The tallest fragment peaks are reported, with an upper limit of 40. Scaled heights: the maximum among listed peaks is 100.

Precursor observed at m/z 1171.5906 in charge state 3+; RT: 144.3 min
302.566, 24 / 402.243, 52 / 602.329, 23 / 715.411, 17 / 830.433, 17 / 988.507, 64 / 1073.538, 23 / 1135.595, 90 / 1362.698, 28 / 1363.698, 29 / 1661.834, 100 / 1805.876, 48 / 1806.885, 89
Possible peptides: {"DLYEKPNNVFVAGFIGSPAMNLFSADLAEGGIR": "90%"}
Mods: none
Calculated monoisotopic mass: 3511.7446 Da
Backbone bonds with an ion: 10 of 32
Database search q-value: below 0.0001
Observed mass: 3511.750 Da
Ion assignments:
y4 402.243
y6 602.329
y7 715.411
y8 830.433
y10 988.507
b9 1073.538
y11 1135.595
y13 1362.698
y13 13C 1363.698
y16 1661.834
y18 1805.876
y18 13C 1806.885

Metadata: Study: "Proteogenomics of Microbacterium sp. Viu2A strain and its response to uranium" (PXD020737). Species: Microbacterium sp. Sample details: strain: Viu2A. For digestion, trypsin was used. Spectra were acquired on Q Exactive HF.